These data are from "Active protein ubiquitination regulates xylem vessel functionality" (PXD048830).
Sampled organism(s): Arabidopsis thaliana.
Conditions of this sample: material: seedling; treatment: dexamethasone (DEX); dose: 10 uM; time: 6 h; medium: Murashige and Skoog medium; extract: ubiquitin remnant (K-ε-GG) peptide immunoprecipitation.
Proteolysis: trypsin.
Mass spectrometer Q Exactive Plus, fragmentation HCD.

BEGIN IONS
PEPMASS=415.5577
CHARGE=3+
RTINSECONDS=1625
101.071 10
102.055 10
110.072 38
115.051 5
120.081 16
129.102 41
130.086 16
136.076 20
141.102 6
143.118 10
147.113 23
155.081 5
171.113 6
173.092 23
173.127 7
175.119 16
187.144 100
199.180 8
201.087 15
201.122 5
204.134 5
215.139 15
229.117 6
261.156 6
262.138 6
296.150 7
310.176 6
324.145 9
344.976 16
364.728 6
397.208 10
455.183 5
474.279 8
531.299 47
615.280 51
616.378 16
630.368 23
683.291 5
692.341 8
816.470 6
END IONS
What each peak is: 102.055 is imm E | 173.092 is a2 | 175.119 is y1 | 201.087 is b2 | 474.279 is y3 | 531.299 is y4 | 630.368 is y5 | 816.470 is y7
Match: AEIDSVVGGK[+114.0429]R
Chance of being right: 99%
Alternatives: n/a
Elemental formula: C51H89N17O19
Calculated mass: 1243.6521 Da
Error: -0.6 ppm
Intensity explained: 23%
Bond coverage: 6 of 10
Residues whose order the peaks leave open: A1-E2, I3-D4, S5-V6, G9-K10